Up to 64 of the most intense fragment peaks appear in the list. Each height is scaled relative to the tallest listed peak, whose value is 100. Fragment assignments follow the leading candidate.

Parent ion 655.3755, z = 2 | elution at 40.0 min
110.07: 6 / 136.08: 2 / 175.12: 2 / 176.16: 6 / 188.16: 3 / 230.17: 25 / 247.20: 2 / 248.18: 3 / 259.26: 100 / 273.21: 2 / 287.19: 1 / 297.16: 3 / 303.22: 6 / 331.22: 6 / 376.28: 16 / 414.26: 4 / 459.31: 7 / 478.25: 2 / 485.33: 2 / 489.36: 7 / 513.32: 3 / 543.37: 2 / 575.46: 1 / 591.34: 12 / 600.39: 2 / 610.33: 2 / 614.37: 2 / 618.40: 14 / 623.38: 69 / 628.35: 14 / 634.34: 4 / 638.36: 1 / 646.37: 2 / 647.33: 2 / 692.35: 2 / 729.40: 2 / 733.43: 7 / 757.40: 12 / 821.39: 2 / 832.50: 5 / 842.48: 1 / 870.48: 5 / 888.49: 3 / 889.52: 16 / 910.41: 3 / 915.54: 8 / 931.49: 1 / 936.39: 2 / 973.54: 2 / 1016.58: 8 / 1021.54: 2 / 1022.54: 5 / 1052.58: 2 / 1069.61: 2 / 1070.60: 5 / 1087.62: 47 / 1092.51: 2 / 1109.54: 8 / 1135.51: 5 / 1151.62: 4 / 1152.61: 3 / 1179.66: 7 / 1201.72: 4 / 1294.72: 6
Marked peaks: 230.17 is cleaved tag; 303.22 is a1; 331.22 is b1; 376.28 is y1; 414.26 is b2-CH4SO; 478.25 is b2; 489.36 is y2; 513.32 is b3-CH4SO; 600.39 is y3-H2O; 618.40 is y3; 623.38 is precursor-CH4SO++; 628.35 is b4-CH4SO; 646.37 is precursor-H2O++; 692.35 is b4; 733.43 is y4; 757.40 is b5-CH4SO; 821.39 is b5; 832.50 is y5; 870.48 is b6-CH4SO; 915.54 is y6-CH4SO
Proposed peptides: {"[+229.1629]-TM[+15.9949]VDELK[+229.1629]": "highly likely, 90%"}
Theoretical neutral mass: 1308.7365 Da | Error: -0.0 ppm | Bond coverage: 6 of 6 | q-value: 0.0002 | Taxon: Bacillus subtilis | Residues the ladder does not order: none

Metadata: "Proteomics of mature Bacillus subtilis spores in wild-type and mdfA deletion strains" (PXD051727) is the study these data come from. Sample source (organism): Bacillus subtilis PY79. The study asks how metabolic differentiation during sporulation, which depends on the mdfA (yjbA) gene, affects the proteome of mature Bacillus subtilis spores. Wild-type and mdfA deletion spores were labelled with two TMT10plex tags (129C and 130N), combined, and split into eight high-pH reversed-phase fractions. Recorded for this sample: strain: PY79; material: mature spores; extract: high pH reversed-phase peptide fraction; fraction: 2. The enzyme used for digestion was trypsin. Measurements were performed with Orbitrap Fusion as the instrument.